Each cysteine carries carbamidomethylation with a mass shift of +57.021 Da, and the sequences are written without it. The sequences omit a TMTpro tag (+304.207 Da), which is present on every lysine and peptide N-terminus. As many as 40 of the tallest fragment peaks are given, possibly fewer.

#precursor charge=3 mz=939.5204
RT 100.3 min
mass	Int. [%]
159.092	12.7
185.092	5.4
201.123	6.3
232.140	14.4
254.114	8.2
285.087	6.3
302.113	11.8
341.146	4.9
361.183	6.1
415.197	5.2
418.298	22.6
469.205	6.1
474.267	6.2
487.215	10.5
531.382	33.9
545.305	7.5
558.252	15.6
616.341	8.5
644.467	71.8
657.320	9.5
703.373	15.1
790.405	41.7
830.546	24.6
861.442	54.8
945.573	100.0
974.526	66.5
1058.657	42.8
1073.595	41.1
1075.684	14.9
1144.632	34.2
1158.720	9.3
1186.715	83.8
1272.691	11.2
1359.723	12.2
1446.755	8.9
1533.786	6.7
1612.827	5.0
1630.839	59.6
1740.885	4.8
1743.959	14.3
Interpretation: ILLWDLQPSSSQAVLASSAALEGR [0.99]
Mods: only the fixed ones
Bonds covered: 22 of 23
Source protein: EARP and GARP complex-interacting protein 1 (Eipr1, Q5PPK9)
Location: 159-182
Organism: Rattus norvegicus
Cleavage: one end was not made by the enzyme
Ion assignments:
232.140 y2
361.183 y3
474.267 y4
545.305 y5
616.341 y6
703.373 y7
790.405 y8
861.442 y9
974.526 y10
1073.595 y11
1144.632 y12
1272.691 y13
1359.723 y14
1446.755 y15
1533.786 y16
1630.839 y17
418.298 b1
531.382 b2
644.467 b3
830.546 b4
945.573 b5
1058.657 b6
1186.715 b7
1743.959 b13
1612.827 y17-H2O
1740.885 y18-H2O
1158.720 a7
185.092 PS internal
302.113 WD internal
415.197 LWD internal
487.215 PSSSQ internal
558.252 PSSSQA internal
159.092 immonium W

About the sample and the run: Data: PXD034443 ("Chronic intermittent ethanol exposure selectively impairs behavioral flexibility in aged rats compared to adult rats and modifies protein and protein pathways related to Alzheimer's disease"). The biological source of the sample is Rattus norvegicus. Recorded for this sample: material: hippocampus; time: aged (70 weeks old at start); tmt mix: ethanol gavage and water gavage rats; fraction: 16. Peptides were produced with trypsin as the protease. Data were collected on Q Exactive HF.